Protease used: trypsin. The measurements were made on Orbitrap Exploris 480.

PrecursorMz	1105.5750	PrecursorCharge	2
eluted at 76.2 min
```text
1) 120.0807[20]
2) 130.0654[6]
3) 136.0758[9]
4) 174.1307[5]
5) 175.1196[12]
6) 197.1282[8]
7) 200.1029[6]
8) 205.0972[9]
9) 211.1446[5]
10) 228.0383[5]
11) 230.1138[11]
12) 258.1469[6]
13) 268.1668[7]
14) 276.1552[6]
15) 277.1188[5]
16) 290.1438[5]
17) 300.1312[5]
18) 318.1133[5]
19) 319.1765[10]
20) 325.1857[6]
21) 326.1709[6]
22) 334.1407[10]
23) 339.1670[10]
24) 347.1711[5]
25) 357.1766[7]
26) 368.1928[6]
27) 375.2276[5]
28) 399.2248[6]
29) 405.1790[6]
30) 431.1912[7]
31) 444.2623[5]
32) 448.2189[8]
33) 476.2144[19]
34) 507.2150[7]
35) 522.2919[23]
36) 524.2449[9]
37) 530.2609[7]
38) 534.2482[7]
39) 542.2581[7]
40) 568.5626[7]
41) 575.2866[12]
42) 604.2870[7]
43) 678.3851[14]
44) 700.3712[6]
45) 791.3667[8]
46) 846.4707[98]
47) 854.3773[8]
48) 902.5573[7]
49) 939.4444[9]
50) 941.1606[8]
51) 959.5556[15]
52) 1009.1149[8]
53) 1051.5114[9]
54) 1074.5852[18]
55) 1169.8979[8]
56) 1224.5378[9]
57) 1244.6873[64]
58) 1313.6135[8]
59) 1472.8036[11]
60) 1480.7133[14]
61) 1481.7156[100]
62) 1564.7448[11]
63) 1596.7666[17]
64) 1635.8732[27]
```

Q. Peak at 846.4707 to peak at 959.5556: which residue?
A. The interval measures 113.0849 and matches leucine or isoleucine (L/I), residue mass 113.0841.

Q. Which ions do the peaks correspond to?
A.
m/z 120.08: imm(F)
m/z 136.08: imm(Y)
m/z 200.10: b3
m/z 205.10: internal GF
m/z 211.14: internal IP
m/z 258.15: y2-18
m/z 276.16: y2
m/z 277.12: internal FE
m/z 319.18: a4
m/z 325.19: internal PAGV
m/z 326.17: internal DIP
m/z 334.14: internal GFE
m/z 347.17: b4
m/z 375.23: y3
m/z 399.22: internal DLGI
m/z 405.18: internal AGFE
m/z 448.22: a5
m/z 476.21: b5
m/z 522.29: y4
m/z 575.29: b6
m/z 678.39: y6
m/z 846.47: y8
m/z 959.56: y9
m/z 1074.59: y10
m/z 1244.69: y12
m/z 1472.80: y14
m/z 1635.87: y15

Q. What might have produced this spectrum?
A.
1) AAGFEVYDLGIDIPAGVFVEK (0.99)

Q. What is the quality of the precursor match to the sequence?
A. Calculated m/z: 1105.5726; error: +2.2 ppm.

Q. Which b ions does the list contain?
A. b3, b4, b5 and b6.

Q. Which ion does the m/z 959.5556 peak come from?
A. The signal at m/z 959.5556 corresponds to y9, namely the last 9 residues (IPAGVFVEK), charge 1+.

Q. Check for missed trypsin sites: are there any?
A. None were missed.